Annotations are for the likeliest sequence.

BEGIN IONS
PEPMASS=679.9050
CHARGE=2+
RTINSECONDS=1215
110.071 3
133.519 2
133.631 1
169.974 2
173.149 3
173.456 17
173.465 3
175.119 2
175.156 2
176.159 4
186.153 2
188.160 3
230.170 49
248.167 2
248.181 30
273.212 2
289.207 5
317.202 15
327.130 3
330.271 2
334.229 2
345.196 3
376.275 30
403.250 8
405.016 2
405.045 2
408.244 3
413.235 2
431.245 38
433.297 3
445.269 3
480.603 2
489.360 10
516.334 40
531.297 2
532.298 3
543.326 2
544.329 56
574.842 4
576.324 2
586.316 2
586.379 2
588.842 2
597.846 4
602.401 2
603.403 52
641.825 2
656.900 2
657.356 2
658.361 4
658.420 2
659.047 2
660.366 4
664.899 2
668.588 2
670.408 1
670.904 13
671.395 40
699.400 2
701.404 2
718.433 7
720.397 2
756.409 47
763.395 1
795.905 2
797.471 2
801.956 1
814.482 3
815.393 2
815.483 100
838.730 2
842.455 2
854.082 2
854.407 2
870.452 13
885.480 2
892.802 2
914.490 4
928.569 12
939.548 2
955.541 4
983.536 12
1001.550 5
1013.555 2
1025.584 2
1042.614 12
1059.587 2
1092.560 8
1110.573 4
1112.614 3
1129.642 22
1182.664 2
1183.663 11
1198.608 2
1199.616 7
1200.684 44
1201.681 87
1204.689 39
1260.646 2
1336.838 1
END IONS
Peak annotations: 815.483 y5 | 544.329 b3 | 603.403 y3 | 230.170 whole tag | 756.409 b5 | 516.334 a3 | 671.395 prec-NH3^2 | 431.245 b2 | 376.275 y1 | 317.202 b1 | 670.904 prec-H2O^2 | 870.452 b6 | 1042.614 y7 | 983.536 b7 | 928.569 y6 | 489.360 y2 | 403.250 a2 | 718.433 y4 | 289.207 a1 | 955.541 a7 | 327.130 int. PDN | 408.244 y5^2 | 413.235 b2-H2O | 701.404 y4-NH3 | 842.455 a6 | 586.379 y3-NH3 | 797.471 y5-H2O | 1025.584 y7-NH3
Assignment: [TMT6plex]-SNLPDNLK[TMT6plex]
ID confidence: high, 99%
Mods: a TMT 6/10/11-plex tag on the N-terminus and a TMT 6/10/11-plex tag on K8
Source protein: Cytoplasmic dynein 1 heavy chain 1 (DYNC1H1, Q14204)
Position in protein: 2026-2033
Organism: Homo sapiens
Neutral mass: 1357.795 Da

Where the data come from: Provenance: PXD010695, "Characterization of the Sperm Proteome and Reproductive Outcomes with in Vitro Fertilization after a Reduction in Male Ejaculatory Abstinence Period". The sample originates from Homo sapiens. Conditions of this sample: material: sperm from semen; clinical group: normal. Protease for the digest: trypsin. MS/MS on Orbitrap Fusion, fragmentation by HCD.